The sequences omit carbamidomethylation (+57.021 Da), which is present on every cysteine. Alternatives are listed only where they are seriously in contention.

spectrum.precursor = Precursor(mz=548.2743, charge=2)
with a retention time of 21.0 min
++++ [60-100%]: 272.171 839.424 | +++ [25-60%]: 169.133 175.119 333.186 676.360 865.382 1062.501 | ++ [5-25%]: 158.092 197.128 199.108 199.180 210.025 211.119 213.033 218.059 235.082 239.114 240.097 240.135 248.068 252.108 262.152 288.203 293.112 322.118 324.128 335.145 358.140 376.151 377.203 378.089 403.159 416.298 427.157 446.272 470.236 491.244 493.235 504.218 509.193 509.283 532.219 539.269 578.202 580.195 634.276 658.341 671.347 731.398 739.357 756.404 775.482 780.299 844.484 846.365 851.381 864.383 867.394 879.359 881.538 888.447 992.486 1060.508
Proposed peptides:
1. QQYETLASR | almost certain
PTMs: none
Calculated monoisotopic mass: 1094.5356 Da
Intensity explained: 31%
Backbone bonds with an ion: 6 of 8
Order not fixed by the main ion series: E4-T5
Peak labels: {"y1-NH3": 158.092, "y1": 175.119, "b2-H2O": 239.114, "b2-NH3": 240.097, "y2": 262.152, "y3": 333.186, "b3-NH3": 403.159, "y4": 446.272, "precursor-H2O++": 539.269, "y6": 676.360, "y7": 839.424}

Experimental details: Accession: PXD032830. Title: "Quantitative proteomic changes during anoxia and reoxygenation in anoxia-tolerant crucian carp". The study asks how the proteome of the anoxia-tolerant crucian carp responds to anoxia and reoxygenation. Brain, heart and liver from fish kept in normoxia, five days of anoxia, or five days of anoxia plus one day of reoxygenation (six fish per group) were analysed by label-free proteomics. The sample: organism: Carassius carassius. Cleavage enzyme: trypsin. The instrument in this experiment was Q Exactive.